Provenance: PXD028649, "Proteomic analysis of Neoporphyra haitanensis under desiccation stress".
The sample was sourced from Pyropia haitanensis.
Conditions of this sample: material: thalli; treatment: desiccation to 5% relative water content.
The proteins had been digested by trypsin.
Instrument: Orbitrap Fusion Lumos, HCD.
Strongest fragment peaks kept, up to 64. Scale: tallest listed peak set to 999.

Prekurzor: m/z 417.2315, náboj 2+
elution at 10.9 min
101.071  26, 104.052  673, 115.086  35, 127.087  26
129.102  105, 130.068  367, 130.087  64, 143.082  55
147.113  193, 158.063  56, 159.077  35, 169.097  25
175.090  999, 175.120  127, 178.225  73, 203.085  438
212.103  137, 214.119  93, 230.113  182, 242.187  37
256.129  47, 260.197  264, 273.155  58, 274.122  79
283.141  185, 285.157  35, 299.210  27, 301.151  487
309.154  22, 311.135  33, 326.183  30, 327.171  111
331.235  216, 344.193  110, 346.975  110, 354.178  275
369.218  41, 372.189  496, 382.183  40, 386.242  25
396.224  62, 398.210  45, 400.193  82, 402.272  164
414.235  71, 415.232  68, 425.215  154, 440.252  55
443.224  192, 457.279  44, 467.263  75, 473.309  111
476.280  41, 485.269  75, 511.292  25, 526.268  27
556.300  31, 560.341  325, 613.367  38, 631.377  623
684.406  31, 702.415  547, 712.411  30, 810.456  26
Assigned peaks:
175.090  a2
104.052  imm(M)
631.377  y7
702.415  y8
301.151  internal AASA
203.085  b2
560.341  y6
260.197  y2
331.235  y3
147.113  y1
230.113  internal AAS
402.272  y4
212.103  internal AAS-18
473.309  y5
129.102  y1-18
214.119  internal AAA
274.122  b3
130.087  y1-17
143.082  internal AA
613.367  y7-18
242.187  y2-18
159.077  internal AS
115.086  internal AA-28
684.406  y8-18
Potential peptides: {"MAASAAAIK": "high, 99%"}
Formula: C35H64N10O11S | Monoisotopic mass: 832.4477 Da | Precursor error: +0.9 ppm | Explained intensity: 63% | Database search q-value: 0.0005 | Order taken from the database: none